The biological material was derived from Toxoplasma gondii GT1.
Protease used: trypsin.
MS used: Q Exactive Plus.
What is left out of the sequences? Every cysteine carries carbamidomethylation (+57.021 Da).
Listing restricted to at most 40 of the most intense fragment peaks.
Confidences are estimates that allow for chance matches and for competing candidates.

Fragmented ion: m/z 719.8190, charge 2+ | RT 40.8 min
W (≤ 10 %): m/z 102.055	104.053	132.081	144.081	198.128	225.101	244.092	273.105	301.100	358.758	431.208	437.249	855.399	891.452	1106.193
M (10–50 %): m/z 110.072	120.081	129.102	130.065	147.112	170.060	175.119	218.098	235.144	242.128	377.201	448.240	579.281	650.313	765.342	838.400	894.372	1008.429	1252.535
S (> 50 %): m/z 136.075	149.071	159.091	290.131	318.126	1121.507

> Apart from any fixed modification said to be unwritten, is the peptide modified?
No, there is none to report.

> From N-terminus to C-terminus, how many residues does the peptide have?
Number of residues: 12.

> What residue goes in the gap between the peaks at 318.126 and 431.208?
The match is leucine or isoleucine (L/I): gap 113.082, residue mass 113.084.

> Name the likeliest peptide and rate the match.
- WMLNEDAMATEK 99%

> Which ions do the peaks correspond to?
Imm-E: 102.055
Imm-M: 104.053
y1-H2O: 129.102
y1: 147.112
Imm-W: 159.091
internal-NE: 244.092
a2: 290.131
b2: 318.126
y3: 377.201
b3: 431.208
y4: 448.240
y5: 579.281
y6: 650.313
y7: 765.342
y8: 894.372
y9: 1008.429
y10: 1121.507
y11: 1252.535

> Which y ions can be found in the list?
y1, y3, y4, y5, y6, y7, y8, y9, y10 and y11.

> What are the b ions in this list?
b2 and b3.